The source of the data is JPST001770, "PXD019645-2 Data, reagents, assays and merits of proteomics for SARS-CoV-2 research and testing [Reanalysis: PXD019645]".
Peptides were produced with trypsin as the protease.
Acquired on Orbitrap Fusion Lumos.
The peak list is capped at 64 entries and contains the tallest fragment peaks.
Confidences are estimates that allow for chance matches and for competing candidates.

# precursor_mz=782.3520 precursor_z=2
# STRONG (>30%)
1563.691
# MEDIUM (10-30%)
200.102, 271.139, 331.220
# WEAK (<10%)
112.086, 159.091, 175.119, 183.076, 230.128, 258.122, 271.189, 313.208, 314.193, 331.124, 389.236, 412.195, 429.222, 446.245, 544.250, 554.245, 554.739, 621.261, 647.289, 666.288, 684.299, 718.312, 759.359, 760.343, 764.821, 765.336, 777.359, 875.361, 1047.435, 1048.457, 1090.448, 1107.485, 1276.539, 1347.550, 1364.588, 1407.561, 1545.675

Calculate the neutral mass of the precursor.
1562.689 Da. Working: subtract the proton mass 1.00728 from the m/z, then multiply by 2.

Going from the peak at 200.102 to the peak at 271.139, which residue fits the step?
The gap comes to 71.037. The residue that fits is alanine (A), residue mass 71.037.

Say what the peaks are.
y1 (175.119) | y2 (331.220) | y3 (446.245) | y6 (777.359) | y9 (1107.485) | y9^2 (554.245) | y10^2 (647.289) | y11 (1364.588) | b2 (200.102) | b3 (271.139) | b5 (544.250) | y2-18 (313.208) | y2-17 (314.193) | y3-17 (429.222) | y6-18 (759.359) | y6-17 (760.343) | y7-17 (875.361) | y9-17 (1090.448) | y10-17 (1276.539) | y11-17 (1347.550) | b2-17 (183.076) | prec (1563.691) | internal-AW-28 (230.128) | internal-AW (258.122) | internal-SQD (331.124) | immonium R-17 (112.086) | immonium W (159.091)

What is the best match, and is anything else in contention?
AQAWSQDMAEDRR (high)

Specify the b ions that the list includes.
b2, b3 and b5.

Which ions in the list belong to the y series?
y1, y2, y3, y6, y9, y10 and y11.